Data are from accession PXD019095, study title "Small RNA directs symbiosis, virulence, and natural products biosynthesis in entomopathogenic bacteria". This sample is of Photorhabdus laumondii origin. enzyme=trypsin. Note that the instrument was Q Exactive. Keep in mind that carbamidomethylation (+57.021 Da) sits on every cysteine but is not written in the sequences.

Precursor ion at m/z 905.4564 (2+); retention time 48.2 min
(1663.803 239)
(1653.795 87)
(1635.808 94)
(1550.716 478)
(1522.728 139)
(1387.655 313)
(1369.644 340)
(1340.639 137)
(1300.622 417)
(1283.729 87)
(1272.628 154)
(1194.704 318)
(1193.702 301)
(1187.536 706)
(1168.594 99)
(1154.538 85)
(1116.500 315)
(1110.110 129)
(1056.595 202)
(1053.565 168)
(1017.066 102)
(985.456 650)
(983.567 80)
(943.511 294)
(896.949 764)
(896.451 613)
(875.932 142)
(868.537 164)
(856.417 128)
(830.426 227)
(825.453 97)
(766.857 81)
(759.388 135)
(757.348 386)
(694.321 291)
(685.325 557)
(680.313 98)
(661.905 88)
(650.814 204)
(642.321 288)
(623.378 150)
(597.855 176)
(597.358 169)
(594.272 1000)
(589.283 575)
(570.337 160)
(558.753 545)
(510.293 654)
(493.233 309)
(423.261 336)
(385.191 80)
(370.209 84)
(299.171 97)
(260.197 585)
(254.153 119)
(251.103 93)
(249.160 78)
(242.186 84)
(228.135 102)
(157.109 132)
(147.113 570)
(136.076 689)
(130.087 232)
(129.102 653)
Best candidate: RPVSSDDVEMAISYIK
Probability correct: 99%
Modifications: none | Molecular formula: C78H128N20O27S | Calculated mass: 1808.8978 Da | Precursor mass error: +0.2 ppm | Bond coverage: 11 of 15 | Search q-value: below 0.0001 | Protein's organism: Photorhabdus laumondii
Marked peaks: 147.113 (y1), 260.197 (y2), 423.261 (y3), 510.293 (y4), 623.378 (y5), 825.453 (y7), 1053.565 (y9), 1168.594 (y10), 1653.795 (y15), 642.321 (b6), 757.348 (b7), 856.417 (b8), 985.456 (b9), 493.233 (b9^2), 1116.500 (b10), 558.753 (b10^2), 1187.536 (b11), 594.272 (b11^2), 1300.622 (b12), 650.814 (b12^2), 1387.655 (b13), 1550.716 (b14), 1663.803 (b15), 129.102 (y1-H2O), 130.087 (y1-NH3), 242.186 (y2-H2O), 1635.808 (y15-H2O), 1369.644 (b13-H2O), 685.325 (b13-H2O^2), 766.857 (b14-H2O^2), 1272.628 (a12), 1522.728 (a14), 896.451 (precursor-H2O^2), 896.949 (precursor-NH3^2), 251.103 (int. SY), 136.076 (imm Y)
Looks chimeric with: LTANQNLIIAGIPESEK (2+), giving 589.283 (y5), 759.388 (y7), 830.426 (y8), 943.511 (y9), 1056.595 (y10), 1283.729 (y12)